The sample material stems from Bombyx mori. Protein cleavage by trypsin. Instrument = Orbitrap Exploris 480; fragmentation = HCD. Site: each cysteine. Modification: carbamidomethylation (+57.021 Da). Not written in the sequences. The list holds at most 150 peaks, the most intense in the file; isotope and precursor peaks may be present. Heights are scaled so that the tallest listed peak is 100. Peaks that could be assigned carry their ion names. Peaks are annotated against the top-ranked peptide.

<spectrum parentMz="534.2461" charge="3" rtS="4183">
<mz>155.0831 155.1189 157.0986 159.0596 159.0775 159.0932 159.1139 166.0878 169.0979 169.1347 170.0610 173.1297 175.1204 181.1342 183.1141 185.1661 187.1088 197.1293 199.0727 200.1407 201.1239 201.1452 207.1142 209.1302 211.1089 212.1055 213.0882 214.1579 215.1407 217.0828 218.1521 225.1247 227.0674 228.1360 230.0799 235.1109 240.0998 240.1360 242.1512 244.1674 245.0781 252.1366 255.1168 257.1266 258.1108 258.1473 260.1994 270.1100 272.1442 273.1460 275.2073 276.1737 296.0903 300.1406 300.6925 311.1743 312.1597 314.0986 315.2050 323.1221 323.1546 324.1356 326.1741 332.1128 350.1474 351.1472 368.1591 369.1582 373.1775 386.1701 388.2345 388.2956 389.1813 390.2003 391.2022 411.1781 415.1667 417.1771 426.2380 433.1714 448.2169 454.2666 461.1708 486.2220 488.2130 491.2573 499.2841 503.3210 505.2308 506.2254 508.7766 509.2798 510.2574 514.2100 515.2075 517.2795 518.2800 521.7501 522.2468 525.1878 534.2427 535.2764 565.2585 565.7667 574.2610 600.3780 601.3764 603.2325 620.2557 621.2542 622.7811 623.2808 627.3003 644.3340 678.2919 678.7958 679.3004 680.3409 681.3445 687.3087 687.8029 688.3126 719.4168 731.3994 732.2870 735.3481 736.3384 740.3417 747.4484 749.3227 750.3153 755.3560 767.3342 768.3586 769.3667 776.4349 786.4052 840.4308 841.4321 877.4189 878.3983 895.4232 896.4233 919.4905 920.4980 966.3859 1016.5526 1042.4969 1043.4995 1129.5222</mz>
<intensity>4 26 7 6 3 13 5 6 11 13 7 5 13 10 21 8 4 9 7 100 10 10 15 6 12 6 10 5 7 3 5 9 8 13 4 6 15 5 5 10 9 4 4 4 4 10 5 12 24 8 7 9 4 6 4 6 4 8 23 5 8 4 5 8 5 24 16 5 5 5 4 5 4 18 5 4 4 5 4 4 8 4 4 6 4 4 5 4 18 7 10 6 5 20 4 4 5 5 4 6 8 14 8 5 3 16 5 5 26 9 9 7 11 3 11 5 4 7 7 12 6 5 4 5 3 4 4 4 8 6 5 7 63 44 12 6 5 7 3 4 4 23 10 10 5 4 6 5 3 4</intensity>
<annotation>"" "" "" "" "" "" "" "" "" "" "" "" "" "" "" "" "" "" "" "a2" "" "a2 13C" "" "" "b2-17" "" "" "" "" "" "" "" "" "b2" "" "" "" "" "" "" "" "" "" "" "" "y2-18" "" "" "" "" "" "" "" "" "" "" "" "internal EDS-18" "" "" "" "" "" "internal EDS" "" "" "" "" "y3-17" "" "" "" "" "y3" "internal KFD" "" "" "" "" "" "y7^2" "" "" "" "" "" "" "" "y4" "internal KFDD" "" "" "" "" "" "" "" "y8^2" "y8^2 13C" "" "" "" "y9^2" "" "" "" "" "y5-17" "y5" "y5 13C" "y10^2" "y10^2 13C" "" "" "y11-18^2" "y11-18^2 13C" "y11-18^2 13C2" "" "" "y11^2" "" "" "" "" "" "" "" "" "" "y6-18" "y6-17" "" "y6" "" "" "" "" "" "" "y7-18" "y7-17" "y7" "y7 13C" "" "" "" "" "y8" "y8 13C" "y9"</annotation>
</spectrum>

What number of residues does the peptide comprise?
Peptide length = 13 residues.

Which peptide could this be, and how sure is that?
NIEDSFKFDDNEK
Confidence: 99%
Probable co-eluting peptide: EQQISPGDFPDIKK/3 at m/z 534.61, with b2 258.1108, b3 386.1701, y3 388.2956, y4 503.3210, y5 600.3780, y6 747.4484, y8 919.4905, y9 1016.5526